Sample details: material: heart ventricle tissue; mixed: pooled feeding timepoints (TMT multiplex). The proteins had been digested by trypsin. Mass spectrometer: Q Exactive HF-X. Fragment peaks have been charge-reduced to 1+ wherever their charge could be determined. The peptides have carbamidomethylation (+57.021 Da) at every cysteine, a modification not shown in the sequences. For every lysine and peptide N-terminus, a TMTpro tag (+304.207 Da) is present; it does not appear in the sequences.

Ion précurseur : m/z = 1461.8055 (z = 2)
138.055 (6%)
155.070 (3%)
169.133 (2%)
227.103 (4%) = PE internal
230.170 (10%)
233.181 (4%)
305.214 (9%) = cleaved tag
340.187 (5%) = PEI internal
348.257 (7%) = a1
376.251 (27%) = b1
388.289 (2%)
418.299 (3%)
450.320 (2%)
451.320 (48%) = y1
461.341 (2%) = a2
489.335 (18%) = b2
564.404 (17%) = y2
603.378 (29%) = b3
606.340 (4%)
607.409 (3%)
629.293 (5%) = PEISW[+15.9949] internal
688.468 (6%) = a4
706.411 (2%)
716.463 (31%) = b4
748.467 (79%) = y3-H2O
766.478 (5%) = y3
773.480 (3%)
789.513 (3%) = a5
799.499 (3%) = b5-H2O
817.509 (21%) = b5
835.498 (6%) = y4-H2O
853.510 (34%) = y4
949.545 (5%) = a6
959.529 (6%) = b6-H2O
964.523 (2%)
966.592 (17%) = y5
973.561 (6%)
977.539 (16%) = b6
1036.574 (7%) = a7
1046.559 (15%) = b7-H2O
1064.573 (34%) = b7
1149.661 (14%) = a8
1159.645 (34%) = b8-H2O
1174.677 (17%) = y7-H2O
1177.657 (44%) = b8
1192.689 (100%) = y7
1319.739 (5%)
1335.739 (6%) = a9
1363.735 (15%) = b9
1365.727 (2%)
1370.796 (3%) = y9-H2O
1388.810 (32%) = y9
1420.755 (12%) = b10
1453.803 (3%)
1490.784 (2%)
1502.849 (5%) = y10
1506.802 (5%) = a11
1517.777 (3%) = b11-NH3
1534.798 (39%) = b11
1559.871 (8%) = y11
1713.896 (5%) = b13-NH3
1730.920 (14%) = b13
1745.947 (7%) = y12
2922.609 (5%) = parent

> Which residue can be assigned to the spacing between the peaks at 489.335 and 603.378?
Here the gap is 114.043, a match for asparagine (N) with its residue mass of 114.043.

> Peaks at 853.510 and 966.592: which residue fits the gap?
The peaks are 113.082 apart, matching leucine or isoleucine (L/I) with residue mass 113.084.

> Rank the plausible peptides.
{"ALNLTCSIWGNPVPEISW[+15.9949]LK": 0.90}